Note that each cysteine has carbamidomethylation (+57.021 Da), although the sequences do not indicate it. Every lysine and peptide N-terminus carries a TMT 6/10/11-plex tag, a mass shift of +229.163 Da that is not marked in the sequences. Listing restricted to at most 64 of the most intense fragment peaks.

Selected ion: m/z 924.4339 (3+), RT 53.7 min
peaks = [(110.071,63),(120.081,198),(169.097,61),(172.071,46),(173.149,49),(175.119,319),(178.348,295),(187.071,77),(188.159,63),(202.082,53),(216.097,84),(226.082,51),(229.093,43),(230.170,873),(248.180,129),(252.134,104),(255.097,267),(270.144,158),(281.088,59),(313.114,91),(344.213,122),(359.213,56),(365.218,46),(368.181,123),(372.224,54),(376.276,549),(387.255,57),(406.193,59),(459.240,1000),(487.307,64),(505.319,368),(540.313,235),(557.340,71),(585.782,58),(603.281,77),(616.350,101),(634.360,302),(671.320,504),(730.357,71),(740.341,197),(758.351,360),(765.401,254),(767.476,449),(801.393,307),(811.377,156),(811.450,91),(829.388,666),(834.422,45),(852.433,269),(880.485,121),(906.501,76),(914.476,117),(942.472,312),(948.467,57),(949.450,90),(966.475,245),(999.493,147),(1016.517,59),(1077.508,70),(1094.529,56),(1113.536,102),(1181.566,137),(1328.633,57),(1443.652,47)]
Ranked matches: {"NDPDSALGNGSGEFSQNSMEEK": 0.99}
Formula: C108[13C]8H181N29[15N]2O45S
Monoisotopic mass: 2770.2758 Da
Precursor mass error: +1.5 ppm
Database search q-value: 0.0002
Protein match: Cordon-bleu protein-like 1 (COBLL1, Q53SF7)
Organism: Homo sapiens
Measured neutral mass: 2770.280 Da
Order taken from the database: P3-D4, G10-E13
Annotated peaks: 120.081 -> imm F; 172.071 -> int. GN; 187.071 -> int. GE; 202.082 -> int. NS; 216.097 -> int. SQ; 229.093 -> int. GNG; 230.170 -> intact tag; 344.213 -> b1; 376.276 -> y1; 459.240 -> b2; 487.307 -> y2-H2O; 505.319 -> y2; 616.350 -> y3-H2O; 634.360 -> y3; 671.320 -> b4; 730.357 -> a5; 740.341 -> b5-H2O; 758.351 -> b5; 765.401 -> y4; 801.393 -> a6; 811.377 -> b6-H2O; 829.388 -> b6; 834.422 -> y5-H2O; 852.433 -> y5; 914.476 -> a7; 942.472 -> b7; 948.467 -> y6-H2O; 949.450 -> y6-NH3; 966.475 -> y6; 999.493 -> b8; 1077.508 -> y7-NH3; 1094.529 -> y7; 1113.536 -> b9; 1181.566 -> y8; 1328.633 -> y9; 1443.652 -> b13

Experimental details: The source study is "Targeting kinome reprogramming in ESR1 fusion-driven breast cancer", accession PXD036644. Organisms in this study: Homo sapiens and Mus musculus. Sample details: material: patient-derived xenograft tumor; clinical group: ER-positive breast cancer; fraction: 05. Proteins were digested with trypsin. Spectra were acquired by HCD fragmentation; the instrument was LTQ Orbitrap.